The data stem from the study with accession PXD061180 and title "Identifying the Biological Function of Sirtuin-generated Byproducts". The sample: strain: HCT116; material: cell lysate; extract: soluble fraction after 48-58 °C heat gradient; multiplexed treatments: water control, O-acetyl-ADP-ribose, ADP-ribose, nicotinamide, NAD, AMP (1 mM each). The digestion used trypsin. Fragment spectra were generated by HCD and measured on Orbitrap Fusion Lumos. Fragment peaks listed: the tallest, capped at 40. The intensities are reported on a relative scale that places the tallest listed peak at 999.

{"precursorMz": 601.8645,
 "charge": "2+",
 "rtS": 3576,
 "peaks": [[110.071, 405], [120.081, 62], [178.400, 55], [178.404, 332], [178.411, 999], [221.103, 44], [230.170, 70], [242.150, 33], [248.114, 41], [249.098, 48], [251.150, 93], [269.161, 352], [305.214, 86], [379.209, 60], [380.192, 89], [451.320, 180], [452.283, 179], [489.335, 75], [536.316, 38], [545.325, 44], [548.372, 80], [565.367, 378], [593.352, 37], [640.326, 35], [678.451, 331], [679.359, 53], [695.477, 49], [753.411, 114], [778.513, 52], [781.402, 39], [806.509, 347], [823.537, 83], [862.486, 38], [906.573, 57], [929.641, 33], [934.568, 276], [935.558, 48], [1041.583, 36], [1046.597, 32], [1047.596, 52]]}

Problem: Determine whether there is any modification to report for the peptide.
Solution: Yes, it has a TMTpro tag on the N-terminus.

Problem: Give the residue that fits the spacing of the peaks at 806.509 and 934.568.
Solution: The gap amounts to 128.059; the matching residue is glutamine (Q) at residue mass 128.059.

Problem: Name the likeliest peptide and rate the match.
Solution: (+304.21)-FLLQQHL
Assignment confidence: 0.99

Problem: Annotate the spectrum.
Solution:
110.071  H immonium
120.081  F immonium
242.150  internal LQ
251.150  y2-H2O
269.161  y2
305.214  intact tag
379.209  y3-H2O
380.192  y3-NH3
452.283  b1
536.316  b6++
565.367  b2
593.352  prec-NH3++
678.451  b3
778.513  a4
806.509  b4
906.573  a5
934.568  b5